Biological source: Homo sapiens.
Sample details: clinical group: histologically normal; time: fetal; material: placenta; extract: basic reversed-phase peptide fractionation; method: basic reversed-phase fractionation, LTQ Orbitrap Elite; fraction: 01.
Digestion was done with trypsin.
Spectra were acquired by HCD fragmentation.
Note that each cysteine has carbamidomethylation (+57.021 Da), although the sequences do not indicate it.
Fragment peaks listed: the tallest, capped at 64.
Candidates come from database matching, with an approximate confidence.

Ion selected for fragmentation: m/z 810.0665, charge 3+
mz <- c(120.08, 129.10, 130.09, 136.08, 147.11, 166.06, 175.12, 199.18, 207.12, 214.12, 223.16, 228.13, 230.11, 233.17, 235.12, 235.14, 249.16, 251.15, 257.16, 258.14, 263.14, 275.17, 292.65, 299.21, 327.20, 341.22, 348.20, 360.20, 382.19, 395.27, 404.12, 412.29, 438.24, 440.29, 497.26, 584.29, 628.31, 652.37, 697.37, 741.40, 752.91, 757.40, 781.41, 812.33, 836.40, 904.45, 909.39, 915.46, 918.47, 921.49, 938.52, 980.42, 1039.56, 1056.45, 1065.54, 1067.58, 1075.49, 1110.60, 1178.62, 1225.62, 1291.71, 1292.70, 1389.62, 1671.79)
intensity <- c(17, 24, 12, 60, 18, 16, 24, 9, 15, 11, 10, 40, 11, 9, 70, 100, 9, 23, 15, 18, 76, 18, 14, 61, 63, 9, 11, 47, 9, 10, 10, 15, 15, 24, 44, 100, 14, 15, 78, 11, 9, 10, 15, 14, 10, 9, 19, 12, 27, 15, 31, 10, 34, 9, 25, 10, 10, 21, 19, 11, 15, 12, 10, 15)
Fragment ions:
y1	175.12
y3	360.20
y4	497.26
y5	584.29
y5(2+)	292.65
y6	697.37
y8	938.52
y9	1039.56
y10	1110.60
y11	1225.62
y15	1671.79
y15(2+)	836.40
b2	263.14
b6	757.40
b12	1389.62
y8-NH3	921.49
a2	235.14
int(PH-CO)	207.12
int(HL-CO)	223.16
int(TQ)	230.11
int(PH)	235.12
int(HL)	251.15
int(PHL)	348.20
int(FPH)	382.19
int(CQD)	404.12
imm(F)	120.08
imm(Y)	136.08
Best match: VYFPHLSACQDATQLLSHGQR
Est. probability: 0.99
Monoisotopic mass: 2427.1754 Da | Precursor mass error: +0.9 ppm | Share of listed intensity explained: 57% | Species: Homo sapiens | Neutral mass: 2427.178 Da